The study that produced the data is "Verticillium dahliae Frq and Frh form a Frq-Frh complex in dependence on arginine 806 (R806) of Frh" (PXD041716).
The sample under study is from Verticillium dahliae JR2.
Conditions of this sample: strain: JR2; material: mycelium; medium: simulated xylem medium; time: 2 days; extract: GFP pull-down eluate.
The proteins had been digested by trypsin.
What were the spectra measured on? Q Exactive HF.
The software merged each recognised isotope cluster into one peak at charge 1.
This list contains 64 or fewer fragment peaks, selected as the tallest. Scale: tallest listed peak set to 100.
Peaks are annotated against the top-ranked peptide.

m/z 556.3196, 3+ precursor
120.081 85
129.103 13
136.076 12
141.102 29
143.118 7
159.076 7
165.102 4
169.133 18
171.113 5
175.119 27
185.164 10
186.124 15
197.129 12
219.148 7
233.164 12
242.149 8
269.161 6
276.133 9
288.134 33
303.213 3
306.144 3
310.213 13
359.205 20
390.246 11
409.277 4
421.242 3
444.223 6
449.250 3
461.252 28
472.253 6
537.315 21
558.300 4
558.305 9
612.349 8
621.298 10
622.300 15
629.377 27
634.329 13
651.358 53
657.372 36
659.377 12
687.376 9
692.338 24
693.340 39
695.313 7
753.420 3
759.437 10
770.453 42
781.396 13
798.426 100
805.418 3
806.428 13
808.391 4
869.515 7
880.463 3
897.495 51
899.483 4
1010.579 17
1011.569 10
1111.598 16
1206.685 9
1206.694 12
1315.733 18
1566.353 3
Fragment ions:
y1: 175.119
y2: 303.213
y3: 390.246
y4: 537.315
y4^2: 269.161
y5: 651.358
y6: 798.426
y7: 897.495
y7^2: 449.250
y8: 1010.579
y10: 1206.694
b1: 186.124
b3: 461.252
b4: 558.305
b5: 657.372
b6: 770.453
y5-NH3: 634.329
y6-NH3: 781.396
y7-NH3: 880.463
b3-NH3: 444.223
a5: 629.377
internal PV-CO: 169.133
internal PV: 197.129
internal FQ: 276.133
internal PVI: 310.213
internal FQPV: 472.253
imm(F): 120.081
Match: (cam)-KFQPVIVFNFSKR
Posterior probability: 0.70
Other contenders: K(cam)FQPVIVFNFSKR (0.15)
The peaks do not settle the modification site.
Measured neutral mass: 1665.937 Da